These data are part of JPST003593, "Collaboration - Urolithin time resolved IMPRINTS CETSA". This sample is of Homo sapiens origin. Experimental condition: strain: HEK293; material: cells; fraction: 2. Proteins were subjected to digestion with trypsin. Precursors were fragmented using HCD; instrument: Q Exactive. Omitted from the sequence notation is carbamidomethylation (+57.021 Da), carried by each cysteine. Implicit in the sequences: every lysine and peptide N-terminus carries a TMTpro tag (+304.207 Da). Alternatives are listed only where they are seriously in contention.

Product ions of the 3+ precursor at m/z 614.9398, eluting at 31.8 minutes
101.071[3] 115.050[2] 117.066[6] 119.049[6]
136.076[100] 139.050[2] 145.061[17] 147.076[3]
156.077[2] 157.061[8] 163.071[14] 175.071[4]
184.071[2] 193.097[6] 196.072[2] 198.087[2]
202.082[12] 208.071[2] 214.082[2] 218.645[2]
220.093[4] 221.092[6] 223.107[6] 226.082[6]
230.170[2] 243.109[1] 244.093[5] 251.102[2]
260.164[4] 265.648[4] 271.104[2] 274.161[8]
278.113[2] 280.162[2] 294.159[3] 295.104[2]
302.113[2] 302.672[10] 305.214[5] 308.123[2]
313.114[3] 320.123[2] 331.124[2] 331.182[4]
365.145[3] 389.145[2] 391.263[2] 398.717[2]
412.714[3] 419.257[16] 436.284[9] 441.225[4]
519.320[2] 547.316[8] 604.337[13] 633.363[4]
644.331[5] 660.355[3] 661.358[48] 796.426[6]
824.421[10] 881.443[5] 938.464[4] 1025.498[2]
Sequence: NQGGYGGSSSSSSYGSG (99%)
Molecular formula: C68[13C]7H112N20[15N]2O32
Precursor mass error: -0.7 ppm
Intensity explained: 75%
Backbone bonds with an ion: 10 of 16
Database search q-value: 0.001
Order not fixed by the main ion series: S9-Y14, S16-G17
Peak assignments:
- 136.076: Imm-Y
- 661.358: b4+
- 145.061: y2-H2O+
- 419.257: b1+
- 163.071: y2+
- 604.337: b3+
- 202.082: y3-H2O+
- 824.421: b5+
- 547.316: b2+
- 157.061: int SS-H2O
- 796.426: a5+
- 221.092: int GY
- 223.107: int SY-CO
- 193.097: int GY-CO
- 644.331: b4-NH3+
- 305.214: intact tag
- 881.443: b6+
- 938.464: b7+
- 633.363: a4+
- 175.071: int SS
- 220.093: y3+
- 365.145: y4-H2O+
- 101.071: Imm-Q
- 147.076: int SS-CO
- 251.102: int SY
- 115.050: int GG
- 519.320: a2+
- 278.113: int GGY
- 308.123: int SYG
- 1025.498: b8+
- 391.263: a1+
- 243.109: int QGG